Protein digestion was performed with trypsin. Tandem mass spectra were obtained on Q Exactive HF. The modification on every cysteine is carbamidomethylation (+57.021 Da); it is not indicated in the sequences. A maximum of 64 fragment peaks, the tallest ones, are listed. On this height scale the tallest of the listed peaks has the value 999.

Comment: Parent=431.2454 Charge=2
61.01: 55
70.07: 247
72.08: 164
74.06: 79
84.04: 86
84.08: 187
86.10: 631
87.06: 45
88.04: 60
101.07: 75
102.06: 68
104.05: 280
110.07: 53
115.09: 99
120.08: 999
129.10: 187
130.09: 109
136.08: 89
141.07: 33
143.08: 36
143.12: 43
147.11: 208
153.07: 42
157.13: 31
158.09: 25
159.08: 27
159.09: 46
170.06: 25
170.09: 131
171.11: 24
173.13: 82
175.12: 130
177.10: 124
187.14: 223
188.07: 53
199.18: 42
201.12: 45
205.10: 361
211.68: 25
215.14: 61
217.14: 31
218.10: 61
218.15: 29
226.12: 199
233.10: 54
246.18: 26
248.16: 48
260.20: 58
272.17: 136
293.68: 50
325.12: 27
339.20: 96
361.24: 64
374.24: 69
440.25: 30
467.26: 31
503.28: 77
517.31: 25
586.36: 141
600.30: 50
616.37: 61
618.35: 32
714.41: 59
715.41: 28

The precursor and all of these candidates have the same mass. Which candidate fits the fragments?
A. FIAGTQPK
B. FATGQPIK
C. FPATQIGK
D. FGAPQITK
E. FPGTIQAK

The answer is FGAPQITK, option D. Matching the b and y ions to the spectrum gives 2 for A, 3 for B, 2 for C, 7 for D and 3 for E.

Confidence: 99%
Identified fragments: 120.08 Imm-F; 86.10 Imm-L/I; 205.10 b2; 70.07 Imm-P; 187.14 internal IT-CO; 147.11 y1; 226.12 internal PQ; 84.08 Imm-K-NH3; 129.10 y1-H2O; 586.36 y5; 177.10 a2; 130.09 y1-NH3; 339.20 internal PQI; 84.04 Imm-Q-NH3; 74.06 Imm-T; 101.07 Imm-Q; 361.24 y3; 215.14 internal IT; 714.41 y7; 293.68 y5(2+); 248.16 y2; 440.25 internal PQIT